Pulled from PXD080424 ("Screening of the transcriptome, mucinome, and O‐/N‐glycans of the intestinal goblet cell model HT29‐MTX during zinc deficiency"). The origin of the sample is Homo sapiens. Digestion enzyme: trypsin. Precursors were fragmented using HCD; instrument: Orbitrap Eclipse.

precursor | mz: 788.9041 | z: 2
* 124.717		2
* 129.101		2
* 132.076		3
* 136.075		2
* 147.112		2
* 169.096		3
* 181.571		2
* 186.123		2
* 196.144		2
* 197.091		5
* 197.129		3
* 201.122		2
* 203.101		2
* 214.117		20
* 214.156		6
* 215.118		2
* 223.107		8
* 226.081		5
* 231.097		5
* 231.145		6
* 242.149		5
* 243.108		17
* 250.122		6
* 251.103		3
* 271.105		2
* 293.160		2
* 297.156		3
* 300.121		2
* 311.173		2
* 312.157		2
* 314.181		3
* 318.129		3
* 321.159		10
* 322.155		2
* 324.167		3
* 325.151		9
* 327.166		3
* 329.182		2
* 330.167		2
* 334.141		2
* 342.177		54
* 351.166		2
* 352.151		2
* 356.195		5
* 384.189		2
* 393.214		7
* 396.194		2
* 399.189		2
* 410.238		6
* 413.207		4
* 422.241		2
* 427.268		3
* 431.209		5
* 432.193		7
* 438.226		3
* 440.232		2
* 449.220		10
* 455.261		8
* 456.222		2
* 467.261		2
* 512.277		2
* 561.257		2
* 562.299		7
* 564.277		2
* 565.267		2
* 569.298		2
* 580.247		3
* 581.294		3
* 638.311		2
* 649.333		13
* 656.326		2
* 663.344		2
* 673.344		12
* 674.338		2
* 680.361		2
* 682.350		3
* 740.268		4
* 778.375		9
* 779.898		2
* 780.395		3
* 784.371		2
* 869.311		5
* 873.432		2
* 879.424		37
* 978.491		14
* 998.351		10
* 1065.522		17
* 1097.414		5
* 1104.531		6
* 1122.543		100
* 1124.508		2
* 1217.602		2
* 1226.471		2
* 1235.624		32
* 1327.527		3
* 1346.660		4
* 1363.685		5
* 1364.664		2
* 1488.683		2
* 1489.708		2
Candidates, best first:
#1 VNQIGSVTESLQACK	0.75
#2 VNQIGSVTESIQACK	0.25
I/L variants: identical fragment masses.
Matched peaks for the leading candidate: y11 = 1122.543; b3 = 342.177; y8 = 879.424; y12 = 1235.624; b2 = 214.117; y10 = 1065.522; internal NQ = 243.108; y9 = 978.491; y6 = 649.333; y13-H2O^2+ = 673.344; y4 = 449.220; y3 = 321.159; y7 = 778.375; b3-NH3 = 325.151; b4 = 455.261; y4-NH3 = 432.193; y5 = 562.299; y2 = 250.122; internal QI-CO = 214.156; y11-H2O = 1104.531; internal QI = 242.149; internal TE = 231.097; y8-H2O^2+ = 431.209; y13 = 1363.685; internal NQI = 356.195; b2-NH3 = 197.091; y13-NH3 = 1346.660; a3 = 314.181; y13^2+ = 682.350; a4 = 427.268; internal TES = 318.129; precursor-NH3^2+ = 780.395; b3-H2O = 324.167; internal SLQ = 329.182; internal VT = 201.122; precursor-H2O^2+ = 779.898; b5 = 512.277; y1 = 147.112; y1-H2O = 129.101; a2 = 186.123; internal TE-CO = 203.101; internal SLQ-H2O = 311.173; internal VTE-H2O = 312.157; internal VTE = 330.167